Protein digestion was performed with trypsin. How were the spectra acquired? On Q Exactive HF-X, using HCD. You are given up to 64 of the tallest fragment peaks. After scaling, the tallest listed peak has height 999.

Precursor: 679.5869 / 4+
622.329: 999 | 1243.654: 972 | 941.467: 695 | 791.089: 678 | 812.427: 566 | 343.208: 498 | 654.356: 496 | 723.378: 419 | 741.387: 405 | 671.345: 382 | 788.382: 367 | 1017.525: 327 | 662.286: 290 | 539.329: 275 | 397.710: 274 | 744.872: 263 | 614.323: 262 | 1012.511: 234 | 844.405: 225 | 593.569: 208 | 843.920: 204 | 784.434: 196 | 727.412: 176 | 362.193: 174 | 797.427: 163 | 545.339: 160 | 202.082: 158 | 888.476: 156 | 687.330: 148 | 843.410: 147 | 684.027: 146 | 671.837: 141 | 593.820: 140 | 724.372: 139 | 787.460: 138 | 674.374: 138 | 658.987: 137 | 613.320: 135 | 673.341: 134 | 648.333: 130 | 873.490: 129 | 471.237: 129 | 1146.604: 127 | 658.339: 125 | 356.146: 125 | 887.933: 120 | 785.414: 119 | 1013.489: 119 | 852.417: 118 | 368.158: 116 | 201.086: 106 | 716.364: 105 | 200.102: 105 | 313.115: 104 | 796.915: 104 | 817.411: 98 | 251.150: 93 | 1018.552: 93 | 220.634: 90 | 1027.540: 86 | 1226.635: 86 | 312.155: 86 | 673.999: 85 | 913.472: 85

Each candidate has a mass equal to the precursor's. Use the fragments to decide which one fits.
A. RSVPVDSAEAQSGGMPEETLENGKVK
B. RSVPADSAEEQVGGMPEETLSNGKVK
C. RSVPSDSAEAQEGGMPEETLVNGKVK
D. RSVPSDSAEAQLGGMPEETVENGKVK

A fits best. Matched b and y ion counts: 21 for A, 3 for B, 3 for C and 4 for D.

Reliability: high, 99%
Fragment matches: {"200.10": "int. AQ", "201.09": "int. AE", "202.08": "int. SGG", "220.63": "b4^2", "312.16": "int. PVD", "343.21": "b3", "356.15": "int. PEE", "362.19": "b7-18^2", "397.71": "b8-18^2", "471.24": "b9^2", "539.33": "b5", "545.34": "y5", "613.32": "y11-18^2", "622.33": "y11^2", "654.36": "b6", "658.99": "y19^3", "674.37": "y6", "716.36": "y13^2", "723.38": "b7-18", "741.39": "b7", "744.87": "y14^2", "784.43": "a8", "787.46": "y7", "788.38": "y15^2", "812.43": "b8", "843.41": "y16-18^2", "852.42": "y16^2", "887.93": "y17^2", "913.47": "a9", "941.47": "b9", "1012.51": "b10", "1146.60": "y10", "1226.64": "y11-17", "1243.65": "y11"}